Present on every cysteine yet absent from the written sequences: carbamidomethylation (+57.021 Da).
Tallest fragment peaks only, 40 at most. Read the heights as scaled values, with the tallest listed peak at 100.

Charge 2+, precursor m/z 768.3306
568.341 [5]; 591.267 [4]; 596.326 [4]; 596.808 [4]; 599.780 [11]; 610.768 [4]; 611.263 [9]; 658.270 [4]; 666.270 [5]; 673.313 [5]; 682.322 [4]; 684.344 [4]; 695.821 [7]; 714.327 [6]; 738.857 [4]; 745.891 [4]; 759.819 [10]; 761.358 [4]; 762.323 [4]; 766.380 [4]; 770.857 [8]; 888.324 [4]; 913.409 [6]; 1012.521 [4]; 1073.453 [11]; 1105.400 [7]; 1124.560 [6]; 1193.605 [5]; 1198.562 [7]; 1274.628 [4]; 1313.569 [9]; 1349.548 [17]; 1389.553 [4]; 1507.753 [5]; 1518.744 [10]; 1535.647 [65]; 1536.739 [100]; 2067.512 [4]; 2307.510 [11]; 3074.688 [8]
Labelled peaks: y5 684.34 | y7 913.41 | y8 1073.45 | y9 2+ 610.77 | y10 1349.55 | b11 1389.55 | y10-H2O 2+ 666.27 | prec-NH3 2+ 759.82 | prec 1535.65
What it could be:
#1 SVEFCNDHDVWK | 0.99
Mods: only the fixed ones
Chemical formula: C67H94N18O22S
Calculated monoisotopic mass: 1534.6511 Da
Mass error: -2.9 ppm
Backbone bonds with an ion: 6 of 11
Measured neutral mass: 1534.647 Da

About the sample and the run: The sample originates from Mus musculus. The study asks how loss of LRRC23, a protein needed to stabilise the sperm axoneme, changes the sperm proteome. Whole sperm from Lrrc23 wild-type and knockout mice were compared by label-free proteomics, one run per genotype. The sample: material: sperm; genotype: wild type; extract: urea lysate, trypsin digest. The digestion used trypsin. Acquisition was done on timsTOF Pro.